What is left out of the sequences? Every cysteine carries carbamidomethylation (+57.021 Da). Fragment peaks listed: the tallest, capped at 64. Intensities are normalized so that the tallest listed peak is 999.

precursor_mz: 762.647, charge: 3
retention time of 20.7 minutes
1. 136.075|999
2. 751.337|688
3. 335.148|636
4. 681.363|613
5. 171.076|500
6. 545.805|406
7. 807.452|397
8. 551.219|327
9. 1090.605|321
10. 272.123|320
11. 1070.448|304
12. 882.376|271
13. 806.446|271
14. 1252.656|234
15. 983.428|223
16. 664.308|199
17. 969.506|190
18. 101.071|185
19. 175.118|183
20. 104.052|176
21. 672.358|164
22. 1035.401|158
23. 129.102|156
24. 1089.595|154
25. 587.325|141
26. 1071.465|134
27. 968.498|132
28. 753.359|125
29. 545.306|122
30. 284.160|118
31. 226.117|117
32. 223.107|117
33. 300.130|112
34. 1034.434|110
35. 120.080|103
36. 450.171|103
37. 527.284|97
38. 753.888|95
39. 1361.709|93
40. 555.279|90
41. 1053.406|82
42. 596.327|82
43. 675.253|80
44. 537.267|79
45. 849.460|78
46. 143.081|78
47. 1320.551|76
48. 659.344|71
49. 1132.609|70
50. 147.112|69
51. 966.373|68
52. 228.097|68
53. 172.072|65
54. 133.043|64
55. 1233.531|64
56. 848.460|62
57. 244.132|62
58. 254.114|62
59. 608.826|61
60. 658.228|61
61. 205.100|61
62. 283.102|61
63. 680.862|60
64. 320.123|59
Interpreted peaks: y1 +R (175.118) | y2 +C (335.148) | y3 +D (450.171) | y4 +T (551.219) | y5 +I (664.308) | y6 +S (751.337) | y7 +M (882.376) | y8 +T (983.428) | y9 +S (1070.448) | y10 +Y (1233.531) | y11 +S (1320.551) | b2 +NG (172.072) | b3 +Q (300.130) | b6 +TNC (675.253) | b8 +YQ (966.373) | b9 +S (1053.406) | b3-17 (283.102) | b6-17 (658.228) | b9-18 (1035.401) | immonium Q (101.071) | immonium M (104.052) | immonium C(cam) (133.043) | immonium Y (136.075)
Possible sequences:
#1 NGQTNCYQSYSTMSITDCR [99%]
Chemical formula: C90H140N28O36S3
Calculated monoisotopic mass: 2284.9147 Da
Share of listed intensity explained: 45%
Bonds covered: 14 of 18
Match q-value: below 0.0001
Order not fixed by the main ion series: N1-G2, T4-C6, Y7-Q8

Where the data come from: Sample source (organism): Homo sapiens. Recorded for this sample: material: ancient tooth. The sample was digested using trypsin. Acquisition instrument: Orbitrap Exploris 480.